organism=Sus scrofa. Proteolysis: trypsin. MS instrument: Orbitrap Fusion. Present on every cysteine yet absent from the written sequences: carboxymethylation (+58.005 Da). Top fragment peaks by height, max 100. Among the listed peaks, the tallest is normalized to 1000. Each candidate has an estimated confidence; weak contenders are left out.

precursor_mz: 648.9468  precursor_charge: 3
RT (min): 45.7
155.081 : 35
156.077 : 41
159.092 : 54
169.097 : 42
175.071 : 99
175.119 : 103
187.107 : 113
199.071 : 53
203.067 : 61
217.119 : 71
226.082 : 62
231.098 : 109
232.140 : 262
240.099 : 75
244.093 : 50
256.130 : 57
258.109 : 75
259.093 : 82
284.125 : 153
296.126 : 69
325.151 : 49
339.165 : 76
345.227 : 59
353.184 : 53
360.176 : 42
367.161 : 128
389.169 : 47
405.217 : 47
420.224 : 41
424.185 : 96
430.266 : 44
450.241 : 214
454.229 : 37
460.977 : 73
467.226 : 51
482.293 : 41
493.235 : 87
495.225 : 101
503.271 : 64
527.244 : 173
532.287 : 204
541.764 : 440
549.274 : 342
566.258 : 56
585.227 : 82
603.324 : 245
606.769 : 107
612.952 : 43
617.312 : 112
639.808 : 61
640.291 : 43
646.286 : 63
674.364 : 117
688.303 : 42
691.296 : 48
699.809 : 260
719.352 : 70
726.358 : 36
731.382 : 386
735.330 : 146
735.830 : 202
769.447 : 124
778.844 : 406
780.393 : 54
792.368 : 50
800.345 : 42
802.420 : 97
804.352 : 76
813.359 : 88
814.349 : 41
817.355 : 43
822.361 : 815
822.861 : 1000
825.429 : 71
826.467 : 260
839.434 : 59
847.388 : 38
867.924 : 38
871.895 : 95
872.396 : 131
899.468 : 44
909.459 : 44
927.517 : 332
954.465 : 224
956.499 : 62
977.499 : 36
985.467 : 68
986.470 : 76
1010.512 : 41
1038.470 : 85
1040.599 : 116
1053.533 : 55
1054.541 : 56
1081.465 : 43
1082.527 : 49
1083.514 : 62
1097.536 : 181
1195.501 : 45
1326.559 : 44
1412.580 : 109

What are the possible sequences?
1) DSVSSAWNTYDTDRDGR 99%

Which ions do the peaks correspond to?
822.861 = y14(2+) M+1, 822.361 = y14(2+), 778.844 = y13(2+), 232.140 = y2, 699.809 = y11(2+), 735.830 = y12(2+) M+1, 284.125 = b3-18, 735.330 = y12(2+), 872.396 = y15(2+) M+1, 606.769 = y10(2+), 175.119 = y1, 175.071 = a2, 871.895 = y15(2+), 813.359 = y14-18(2+), 719.352 = y6, 503.271 = y4, 203.067 = b2, 159.092 = Imm-W, 691.296 = y11-17(2+), 389.169 = b4, 1195.501 = y10-17, 817.355 = y7-17, 1081.465 = y9-17, 360.176 = y6(2+)

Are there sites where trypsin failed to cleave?
The count is 1, after R14.